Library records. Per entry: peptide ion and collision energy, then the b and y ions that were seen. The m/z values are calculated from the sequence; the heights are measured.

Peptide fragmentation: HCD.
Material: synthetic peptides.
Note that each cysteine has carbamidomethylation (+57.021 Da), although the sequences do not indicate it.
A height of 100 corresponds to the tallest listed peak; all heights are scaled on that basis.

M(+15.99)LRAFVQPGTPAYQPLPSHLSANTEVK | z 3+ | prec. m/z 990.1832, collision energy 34
147.113; 16% "y1"
246.181; 13% "y2"
499.767; 10% "y9²⁺"
559.295; 14% "b10²⁺"
590.314; 7% "y5"
591.809; 39% "y11²⁺"
661.352; 6% "y6"
734.402; 24% "b6"
748.384; 23% "y7"
861.468; 12% "y8"
862.460; 100% "b7"
926.484; 11% "y17²⁺"
998.527; 15% "y9"
1016.535; 8% "b9"
1054.541; 10% "b19²⁺"
1085.559; 13% "y10"
1117.582; 55% "b10"
1182.611; 64% "y11"
1295.695; 13% "y12"
1392.748; 52% "y13"
1576.794; 9% "b14"

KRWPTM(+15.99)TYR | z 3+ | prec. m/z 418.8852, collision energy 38
175.119; 79% "y1"
220.119; 2% "y3²⁺"
284.671; 6% "b4²⁺"
285.203; 33% "b2"
338.182; 91% "y2"
439.230; 100% "y3"
471.283; 15% "b3"
563.777; 4% "y8²⁺"
586.265; 21% "y4"
687.313; 15% "y5"
784.366; 3% "y6"

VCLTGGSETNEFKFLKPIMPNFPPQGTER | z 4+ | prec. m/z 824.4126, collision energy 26
175.119; 24% "y1"
260.106; 100% "b2"
373.190; 13% "b3"
392.701; 44% "y7²⁺"
474.238; 9% "b4"
571.783; 35% "y10²⁺"
687.342; 24% "y6"
742.372; 28% "y13²⁺"
759.401; 10% "y19³⁺"
784.395; 75% "y7"
797.416; 19% "y20³⁺"
862.961; 23% "y15²⁺"
906.453; 12% "b16²⁺"
922.130; 17% "y24³⁺"
931.463; 20% "y8"
941.137; 61% "y25³⁺"
974.820; 97% "y26³⁺"
1012.515; 77% "y27³⁺"
1045.506; 14% "y9"
1138.598; 12% "y19²⁺"
1142.559; 59% "y10"
1273.599; 13% "y11"
1310.665; 10% "y22²⁺"
1483.736; 15% "y13"

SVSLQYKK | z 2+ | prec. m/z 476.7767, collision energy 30
147.113; 10% "y1"
187.108; 32% "b2"
274.140; 6% "b3"
275.208; 8% "y2"
283.668; 1% "y4²⁺"
340.211; 1% "y5²⁺"
383.727; 17% "y6²⁺"
387.224; 1% "b4"
433.261; 5% "y7²⁺"
438.271; 12% "y3"
515.282; 1% "b5"
566.330; 12% "y4"
678.346; 1% "b6"
679.414; 11% "y5"
766.446; 100% "y6"
865.514; 1% "y7"

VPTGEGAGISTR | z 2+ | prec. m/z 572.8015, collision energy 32
175.119; 3% "y1"
197.128; 11% "b2"
276.167; 1% "y2"
298.176; 3% "b3"
331.185; 1% "y7²⁺"
355.198; 2% "b4"
363.199; 7% "y3"
395.706; 1% "y8²⁺"
474.741; 3% "y10²⁺"
476.283; 2% "y4"
484.240; 3% "b5"
523.267; 100% "y11²⁺"
533.304; 15% "y5"
541.262; 1% "b6"
604.341; 7% "y6"
612.299; 1% "b7"
661.363; 33% "y7"
669.320; 1% "b8"
782.404; 1% "b9"
790.405; 9% "y8"
847.427; 48% "y9"
948.474; 57% "y10"
1045.527; 11% "y11"

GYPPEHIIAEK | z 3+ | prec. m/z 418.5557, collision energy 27
147.113; 34% "y1"
221.092; 10% "b2"
276.155; 8% "y2"
287.184; 3% "y5²⁺"
318.145; 11% "b3"
341.153; 50% "b6²⁺"
347.193; 15% "y3"
355.713; 13% "y6²⁺"
397.695; 20% "b7²⁺"
415.198; 6% "b4"
454.237; 10% "b8²⁺"
460.277; 34% "y4"
468.761; 90% "y8²⁺"
489.756; 9% "b9²⁺"
517.287; 100% "y9²⁺"
544.240; 13% "b5"
554.277; 7% "b10²⁺"
573.361; 19% "y5"
681.299; 15% "b6"
710.420; 9% "y6"
794.383; 4% "b7"
936.515; 17% "y8"